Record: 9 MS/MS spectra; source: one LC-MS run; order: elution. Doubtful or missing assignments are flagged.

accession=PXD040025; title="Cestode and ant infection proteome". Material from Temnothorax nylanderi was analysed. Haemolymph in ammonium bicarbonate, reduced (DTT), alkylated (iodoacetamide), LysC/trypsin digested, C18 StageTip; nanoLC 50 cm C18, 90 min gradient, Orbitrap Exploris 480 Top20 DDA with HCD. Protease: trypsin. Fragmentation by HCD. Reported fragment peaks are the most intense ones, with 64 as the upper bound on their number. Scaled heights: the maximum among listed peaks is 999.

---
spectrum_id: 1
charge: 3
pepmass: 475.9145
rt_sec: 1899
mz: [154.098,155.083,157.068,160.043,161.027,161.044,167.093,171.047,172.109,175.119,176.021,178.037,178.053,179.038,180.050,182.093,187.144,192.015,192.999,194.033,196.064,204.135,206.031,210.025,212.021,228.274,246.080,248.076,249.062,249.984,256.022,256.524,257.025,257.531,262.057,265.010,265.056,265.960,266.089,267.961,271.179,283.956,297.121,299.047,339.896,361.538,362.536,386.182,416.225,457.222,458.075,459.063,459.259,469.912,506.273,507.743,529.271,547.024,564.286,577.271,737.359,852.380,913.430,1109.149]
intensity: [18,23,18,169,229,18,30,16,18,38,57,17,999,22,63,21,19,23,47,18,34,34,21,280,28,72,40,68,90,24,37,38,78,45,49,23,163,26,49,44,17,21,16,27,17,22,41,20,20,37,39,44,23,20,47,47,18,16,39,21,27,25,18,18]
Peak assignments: 204.135 = y2 +GK, 577.271 = y5 +C[Carbamidomethyl]VN, 386.182 = y6++ +H[Carbamidomethyl], 913.430 = y8 +AA, 457.222 = y8++, 507.743 = y9++ +T, 564.286 = y10++ +L, 182.093 = b2-H2O, 416.225 = b8-H2O++, 172.109 = a2, 271.179 = a3, 469.912 = prec-H2O+++
Suggested sequence: QAVLTAAH[Carbamidomethyl]C[Carbamidomethyl]VNGK
Estimated confidence: 0.40

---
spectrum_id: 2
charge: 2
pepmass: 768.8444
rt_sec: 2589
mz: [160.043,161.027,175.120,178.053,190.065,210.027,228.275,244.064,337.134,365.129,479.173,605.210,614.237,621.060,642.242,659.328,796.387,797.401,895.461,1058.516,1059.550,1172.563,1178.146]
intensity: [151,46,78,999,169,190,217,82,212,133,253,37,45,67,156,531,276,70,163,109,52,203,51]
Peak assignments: 175.120 = y1 +R, 659.328 = y5, 796.387 = y6 +H, 895.461 = y7 +V, 1058.516 = y8 +Y, 1172.563 = y9 +N, 365.129 = b2 +[Carbamidomethyl]-C[Carbamidomethyl]F, 479.173 = b3 +N, 642.242 = b4 +Y, 190.065 = a1, 337.134 = a2, 614.237 = a4
Suggested sequence: [Carbamidomethyl]-C[Carbamidomethyl]FNYVHPSHYR
Estimated confidence: 0.75

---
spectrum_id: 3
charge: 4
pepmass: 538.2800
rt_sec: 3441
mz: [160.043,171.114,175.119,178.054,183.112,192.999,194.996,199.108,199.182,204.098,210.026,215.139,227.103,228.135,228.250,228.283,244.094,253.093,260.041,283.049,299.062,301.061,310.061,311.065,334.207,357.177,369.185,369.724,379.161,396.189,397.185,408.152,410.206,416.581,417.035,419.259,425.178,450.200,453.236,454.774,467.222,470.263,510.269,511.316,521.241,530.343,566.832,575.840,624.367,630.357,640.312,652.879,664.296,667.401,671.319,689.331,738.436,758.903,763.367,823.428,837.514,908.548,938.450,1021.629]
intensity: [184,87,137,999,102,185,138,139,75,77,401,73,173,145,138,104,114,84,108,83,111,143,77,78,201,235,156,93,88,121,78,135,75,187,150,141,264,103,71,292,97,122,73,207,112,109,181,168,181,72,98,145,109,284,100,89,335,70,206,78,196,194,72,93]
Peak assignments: 175.119 = y1 +R, 530.343 = y4 +K[Carbamidomethyl]VA, 667.401 = y5 +H, 334.207 = y5++, 738.436 = y6 +A, 369.724 = y6++, 837.514 = y7 +V, 419.259 = y7++, 908.548 = y8 +A, 454.774 = y8++, 1021.629 = y9 +L, 511.316 = y9++, 575.840 = y10++ +E, 624.367 = y11++ +P, 416.581 = y11+++, 652.879 = y12++ +G, 228.135 = b2 +LN, 357.177 = b3 +E, 470.263 = b4 +I, 566.832 = y10-H2O++, 758.903 = y14-NH3++, 453.236 = b4-NH3
Suggested sequence: LNEIM[Oxidation]NDGPELAVAHK[Carbamidomethyl]VAR
Estimated confidence: 0.55
Could also be: LNEIM[Oxidation]NDGPELAVAH[Carbamidomethyl]KVAR (0.20)
Too few site-determining ions to place the modification firmly.

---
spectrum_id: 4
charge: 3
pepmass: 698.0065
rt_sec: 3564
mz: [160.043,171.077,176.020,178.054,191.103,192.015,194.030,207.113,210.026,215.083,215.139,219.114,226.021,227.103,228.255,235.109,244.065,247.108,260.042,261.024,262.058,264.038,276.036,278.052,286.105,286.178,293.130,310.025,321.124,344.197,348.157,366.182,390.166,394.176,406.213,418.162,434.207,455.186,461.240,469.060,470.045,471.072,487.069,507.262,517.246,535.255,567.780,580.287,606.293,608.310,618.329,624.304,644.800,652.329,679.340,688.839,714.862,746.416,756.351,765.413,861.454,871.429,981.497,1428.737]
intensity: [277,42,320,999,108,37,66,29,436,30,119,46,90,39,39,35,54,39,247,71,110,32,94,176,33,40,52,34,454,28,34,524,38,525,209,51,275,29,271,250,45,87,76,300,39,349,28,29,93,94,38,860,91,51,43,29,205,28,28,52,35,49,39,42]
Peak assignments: 618.329 = y5, 746.416 = y6 +K, 861.454 = y7 +D, 1428.737 = y12, 714.862 = y12++, 418.162 = b4, 286.105 = b3-H2O, 390.166 = a4
Suggested sequence: SSENFVPGNE[Carbamidomethyl]IDKPC[Carbamidomethyl]TIK
Estimated confidence: 0.35

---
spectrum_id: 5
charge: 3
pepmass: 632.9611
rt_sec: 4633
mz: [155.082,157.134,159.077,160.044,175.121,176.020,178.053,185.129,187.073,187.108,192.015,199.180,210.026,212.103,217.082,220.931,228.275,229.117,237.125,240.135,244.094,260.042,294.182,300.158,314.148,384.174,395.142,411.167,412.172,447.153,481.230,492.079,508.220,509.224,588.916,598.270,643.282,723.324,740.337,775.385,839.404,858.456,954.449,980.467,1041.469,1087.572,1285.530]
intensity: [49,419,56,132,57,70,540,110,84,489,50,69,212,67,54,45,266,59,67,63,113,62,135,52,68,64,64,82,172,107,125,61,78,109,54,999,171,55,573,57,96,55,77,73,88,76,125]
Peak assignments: 294.182 = y2 +FK, 643.282 = y5 +HD[Dehydrated]D, 740.337 = y6 +P, 839.404 = y7 +V, 1041.469 = y9 +SD, 1285.530 = y11 +DE, 185.129 = b2 +AL, 157.134 = a2, 300.158 = int(DAL)
Suggested sequence: ALQDALDESDVPHD[Dehydrated]DFK
Estimated confidence: 0.45
Could also be: ALQDALDESDVPHDD[Dehydrated]FK (0.45)
Too few site-determining ions to place the modification firmly.

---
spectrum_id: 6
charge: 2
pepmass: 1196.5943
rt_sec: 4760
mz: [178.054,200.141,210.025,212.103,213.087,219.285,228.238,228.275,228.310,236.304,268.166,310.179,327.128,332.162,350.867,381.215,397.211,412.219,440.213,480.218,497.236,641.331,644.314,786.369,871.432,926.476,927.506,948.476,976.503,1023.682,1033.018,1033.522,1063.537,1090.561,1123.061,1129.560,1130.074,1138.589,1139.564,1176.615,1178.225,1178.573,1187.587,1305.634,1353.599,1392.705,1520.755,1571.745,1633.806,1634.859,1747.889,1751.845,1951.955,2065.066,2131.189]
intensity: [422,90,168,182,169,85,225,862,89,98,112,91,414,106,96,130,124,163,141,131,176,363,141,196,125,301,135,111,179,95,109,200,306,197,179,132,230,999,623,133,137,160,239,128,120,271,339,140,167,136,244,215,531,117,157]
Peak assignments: 310.179 = y2 +YK, 381.215 = y3 +A, 641.331 = y5 +PY, 926.476 = y7 +RE, 1063.537 = y8 +H, 1176.615 = y9 +I, 1305.634 = y10 +E, 1392.705 = y11 +S, 1520.755 = y12 +Q, 1633.806 = y13 +I, 1747.889 = y14 +N, 1951.955 = y16 +GF, 976.503 = y16++, 2065.066 = y17 +I, 1033.018 = y17++, 1138.589 = y19++ +PN, 213.087 = b2 +DP, 327.128 = b3 +N, 440.213 = b4 +I, 497.236 = b5 +G, 644.314 = b6 +F, 871.432 = b8 +NI, 1129.560 = y19-H2O++, 1130.074 = y19-NH3++, 480.218 = b5-NH3, 412.219 = a4, 1187.587 = prec-NH3++, 212.103 = int(PN), 332.162 = int(PYA), 1033.522 = y17++ M+1
Suggested sequence: DPNIGFNIQSEIHREPYAYK isolated at M+1
Estimated confidence: 0.99

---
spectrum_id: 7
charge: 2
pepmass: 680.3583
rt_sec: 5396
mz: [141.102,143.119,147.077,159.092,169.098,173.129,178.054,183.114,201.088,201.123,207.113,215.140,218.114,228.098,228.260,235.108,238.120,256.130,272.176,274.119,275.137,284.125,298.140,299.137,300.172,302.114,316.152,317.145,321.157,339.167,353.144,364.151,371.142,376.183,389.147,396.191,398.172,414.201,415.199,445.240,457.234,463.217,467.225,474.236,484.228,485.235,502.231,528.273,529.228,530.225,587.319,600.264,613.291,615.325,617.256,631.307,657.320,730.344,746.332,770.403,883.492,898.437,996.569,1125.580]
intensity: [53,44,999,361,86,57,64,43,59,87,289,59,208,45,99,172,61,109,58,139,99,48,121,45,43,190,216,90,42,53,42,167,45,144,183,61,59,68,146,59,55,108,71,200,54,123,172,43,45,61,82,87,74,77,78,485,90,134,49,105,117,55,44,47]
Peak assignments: 445.240 = y4, 528.273 = y5 +T[Dehydrated], 657.320 = y6 +E, 770.403 = y7 +L, 883.492 = y8 +L, 996.569 = y9 +I, 235.108 = b2 +SF, 364.151 = b3 +E, 207.113 = a2
Suggested sequence: SFEILLET[Dehydrated]PNSK
Estimated confidence: 0.35

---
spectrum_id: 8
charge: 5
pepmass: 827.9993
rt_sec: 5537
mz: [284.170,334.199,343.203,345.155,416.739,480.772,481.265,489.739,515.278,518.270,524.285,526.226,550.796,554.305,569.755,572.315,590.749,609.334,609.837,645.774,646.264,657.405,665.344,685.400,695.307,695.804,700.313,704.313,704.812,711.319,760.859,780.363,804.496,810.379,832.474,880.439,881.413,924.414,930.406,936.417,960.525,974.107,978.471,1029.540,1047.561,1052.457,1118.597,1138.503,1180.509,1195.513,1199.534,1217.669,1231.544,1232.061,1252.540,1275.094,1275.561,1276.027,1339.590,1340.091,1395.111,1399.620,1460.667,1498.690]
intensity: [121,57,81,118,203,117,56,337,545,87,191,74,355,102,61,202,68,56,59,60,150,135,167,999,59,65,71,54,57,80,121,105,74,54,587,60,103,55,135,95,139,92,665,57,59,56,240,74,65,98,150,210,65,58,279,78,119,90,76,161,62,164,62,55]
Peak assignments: 284.170 = y2 +HK, 518.270 = y4 +SF, 665.344 = y5 +F, 780.363 = y6 +D, 881.413 = y7 +T, 978.471 = y8 +P, 489.739 = y8++, 1138.503 = y9 +C[Carbamidomethyl], 569.755 = y9++, 1195.513 = y10 +G, 1252.540 = y11 +G, 1399.620 = y12 +F, 700.313 = y12++, 1498.690 = y13 +V, 1231.544 = y22++, 1339.590 = y24++ +ES, 572.315 = b5, 685.400 = b6 +L, 343.203 = b6++, 832.474 = b7 +F, 416.739 = b7++, 960.525 = b8 +Q, 480.772 = b8++, 1047.561 = b9 +S, 524.285 = b9++, 1118.597 = b10 +A, 1217.669 = b11 +V, 609.334 = b11++, 1395.111 = y25-NH3++, 554.305 = b5-H2O, 334.199 = b6-H2O++, 1029.540 = b9-H2O, 515.278 = b9-H2O++, 550.796 = b10-H2O++, 657.405 = a6, 695.307 = int(PTDFSF), 609.837 = b11++ M+1, 1340.091 = y24++ M+1
Suggested sequence: [Carbamidomethyl]-RAVTSLFQSAVIQESGSTTHHEVDVFGGC[Carbamidomethyl]PTDFSFHK
Estimated confidence: 0.75

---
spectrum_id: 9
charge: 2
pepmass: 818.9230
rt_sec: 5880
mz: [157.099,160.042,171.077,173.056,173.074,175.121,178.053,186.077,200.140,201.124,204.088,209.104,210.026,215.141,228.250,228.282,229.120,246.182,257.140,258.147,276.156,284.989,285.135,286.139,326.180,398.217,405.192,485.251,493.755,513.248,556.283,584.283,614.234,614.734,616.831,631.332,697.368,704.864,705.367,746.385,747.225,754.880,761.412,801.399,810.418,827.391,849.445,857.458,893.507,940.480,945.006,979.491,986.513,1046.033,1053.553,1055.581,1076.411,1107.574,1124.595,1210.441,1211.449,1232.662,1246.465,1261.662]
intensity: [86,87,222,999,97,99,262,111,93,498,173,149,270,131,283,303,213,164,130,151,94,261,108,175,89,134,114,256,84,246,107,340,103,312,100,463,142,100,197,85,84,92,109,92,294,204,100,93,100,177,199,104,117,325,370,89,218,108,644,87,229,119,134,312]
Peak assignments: 276.156 = y2 +EK, 405.192 = y3 +E, 827.391 = y6 +H[Carbamidomethyl]LD, 940.480 = y7 +I, 1053.553 = y8 +L, 1124.595 = y9 +A, 1261.662 = y10 +H, 631.332 = y10++, 704.864 = y11++ +F, 761.412 = y12++ +L, 229.120 = b2 +DL, 513.248 = b4 +FH, 584.283 = b5 +A, 697.368 = b6 +L, 1232.662 = b10, 616.831 = b10++, 258.147 = y2-H2O, 1107.574 = y9-NH3, 986.513 = b8-H2O, 493.755 = b8-H2O++, 201.124 = a2, 485.251 = a4, 810.418 = prec-NH3++, 209.104 = int(HA), 257.140 = int(FH-CO), 285.135 = int(FH), 398.217 = int(LFH)
Suggested sequence: DLFHALIH[Carbamidomethyl]LDEEK
Estimated confidence: 0.65
Could also be: DLFHALIHLD[Carbamidomethyl]EEK (0.05)
Too few site-determining ions to place the modification firmly.